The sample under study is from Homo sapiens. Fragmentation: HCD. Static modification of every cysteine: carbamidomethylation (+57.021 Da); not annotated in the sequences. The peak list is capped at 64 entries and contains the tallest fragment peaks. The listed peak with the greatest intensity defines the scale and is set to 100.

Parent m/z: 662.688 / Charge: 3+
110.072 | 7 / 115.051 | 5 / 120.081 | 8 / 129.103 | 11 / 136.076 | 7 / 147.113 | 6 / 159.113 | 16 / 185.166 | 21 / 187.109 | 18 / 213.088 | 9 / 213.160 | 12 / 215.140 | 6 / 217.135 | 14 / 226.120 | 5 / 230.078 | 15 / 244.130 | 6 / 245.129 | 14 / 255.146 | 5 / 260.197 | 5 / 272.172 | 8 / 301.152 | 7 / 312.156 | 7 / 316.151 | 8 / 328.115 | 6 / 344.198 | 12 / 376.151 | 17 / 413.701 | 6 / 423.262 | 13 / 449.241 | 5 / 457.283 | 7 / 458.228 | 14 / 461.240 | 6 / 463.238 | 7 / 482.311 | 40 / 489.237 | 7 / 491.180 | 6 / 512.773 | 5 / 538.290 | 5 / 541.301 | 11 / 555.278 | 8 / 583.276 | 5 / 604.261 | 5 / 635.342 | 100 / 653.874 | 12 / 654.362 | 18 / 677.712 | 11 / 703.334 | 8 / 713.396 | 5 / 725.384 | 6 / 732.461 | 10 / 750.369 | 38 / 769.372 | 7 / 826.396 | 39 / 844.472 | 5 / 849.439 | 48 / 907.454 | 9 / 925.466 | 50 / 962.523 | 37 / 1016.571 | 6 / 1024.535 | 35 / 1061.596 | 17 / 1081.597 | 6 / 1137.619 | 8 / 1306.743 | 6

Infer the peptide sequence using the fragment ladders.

The precursor m/z of 662.688 at charge 3+ translates to a neutral mass of 1985.042 Da.

Take water plus a proton (19.018) as the start and read the y series from the C-terminus:
y1 147.113: +128.095 = K
y2 260.197: +113.084 = L/I
y3 423.262: +163.065 = Y
y4 538.290: +115.028 = D
y5 635.342: +97.052 = P
y6 750.369: +115.027 = D
y7 849.439: +99.070 = V
y8 962.523: +113.084 = L/I
y9 1061.596: +99.073 = V
Delta mass, final y ion to intact peptide (MH+): 924.45 = a gap of unknown composition

Take a proton (1.007) as the start and read the b series from the N-terminus:
b2 244.130: +243.123 = a gap that may be D + K, or R + S (this step gives no order)
b4 458.228: +214.098 = a gap that may be D + V (this step gives no order)
b5 555.278: +97.050 = P
b7 769.372: +214.094 = a gap that may be D + V (this step gives no order)
b8 826.396: +57.024 = G
b9 925.466: +99.070 = V
b10 1024.535: +99.069 = V
b11 1137.619: +113.084 = L/I

These singly charged ions give only part of the sequence: [243.123][214.098]P[214.094]GVVLVDPDYLK. L stands for leucine or isoleucine, which have the same mass.

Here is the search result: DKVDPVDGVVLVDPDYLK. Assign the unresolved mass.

243.123 Da is DK, whose residues add up to 243.122.
214.098 Da is VD, whose residues add up to 214.095.
214.094 Da is VD, whose residues add up to 214.095.
Peptide mass: 1985.036 Da (calculated).

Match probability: 0.99
Peak assignments:
  129.103 y1-H2O
  136.076 immonium Y
  147.113 y1
  185.166 int. VL-CO
  213.088 int. DP
  213.160 int. VL
  226.120 b2-H2O
  244.130 b2
  260.197 y2
  312.156 int. VDP
  328.115 int. DPD
  376.151 int. PDY
  413.701 b8(2+)
  423.262 y3
  458.228 b4
  463.238 b9(2+)
  489.237 int. PDYL
  491.180 int. DPDY
  512.773 b10(2+)
  538.290 y4
  555.278 b5
  635.342 y5
  750.369 y6
  769.372 b7
  826.396 b8
  849.439 y7
  907.454 b9-H2O
  925.466 b9
  962.523 y8
  1024.535 b10
  1061.596 y9
  1137.619 b11